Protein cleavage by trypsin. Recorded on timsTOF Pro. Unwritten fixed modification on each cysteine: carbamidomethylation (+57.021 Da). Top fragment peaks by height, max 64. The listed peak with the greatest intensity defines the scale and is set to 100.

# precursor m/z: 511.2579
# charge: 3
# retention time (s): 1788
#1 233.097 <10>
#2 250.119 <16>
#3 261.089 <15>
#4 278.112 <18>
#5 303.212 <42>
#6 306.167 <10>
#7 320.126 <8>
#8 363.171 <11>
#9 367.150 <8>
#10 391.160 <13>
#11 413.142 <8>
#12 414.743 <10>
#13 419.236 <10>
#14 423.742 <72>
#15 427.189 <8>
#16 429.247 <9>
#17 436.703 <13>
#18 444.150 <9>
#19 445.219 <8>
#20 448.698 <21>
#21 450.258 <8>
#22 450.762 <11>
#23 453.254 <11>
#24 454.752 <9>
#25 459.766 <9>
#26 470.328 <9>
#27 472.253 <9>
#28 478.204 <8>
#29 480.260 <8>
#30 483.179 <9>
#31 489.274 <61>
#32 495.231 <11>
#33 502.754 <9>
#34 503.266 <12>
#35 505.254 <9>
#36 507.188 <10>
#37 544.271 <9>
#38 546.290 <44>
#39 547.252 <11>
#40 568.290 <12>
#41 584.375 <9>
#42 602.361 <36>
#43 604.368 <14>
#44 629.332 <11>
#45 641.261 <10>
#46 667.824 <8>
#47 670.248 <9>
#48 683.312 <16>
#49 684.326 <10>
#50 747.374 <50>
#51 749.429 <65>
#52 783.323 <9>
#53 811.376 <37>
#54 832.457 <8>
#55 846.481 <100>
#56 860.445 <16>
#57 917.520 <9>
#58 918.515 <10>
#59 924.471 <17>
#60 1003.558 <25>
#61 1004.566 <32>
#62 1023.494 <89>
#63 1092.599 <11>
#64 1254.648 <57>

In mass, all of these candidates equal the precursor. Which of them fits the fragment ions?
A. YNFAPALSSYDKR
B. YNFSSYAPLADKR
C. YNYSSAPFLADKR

C, namely YNYSSAPFLADKR. Per candidate, the matched b and y ions number 3 for A, 5 for B and 12 for C.

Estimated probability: 0.99
Annotated peaks: y2 at 303.212, y4 at 489.274, y5 at 602.361, y6 at 749.429, y7 at 846.481, y7^2 at 423.742, y8 at 917.520, y9 at 1004.566, y10^2 at 546.290, y11 at 1254.648, b2 at 278.112, b7 at 783.323, y4-NH3 at 472.253, y7-H2O^2 at 414.743, y8-H2O^2 at 450.258, b2-NH3 at 261.089, a2 at 250.119, parent-H2O^3 at 505.254, int. APFL at 429.247, int. PFLAD at 544.271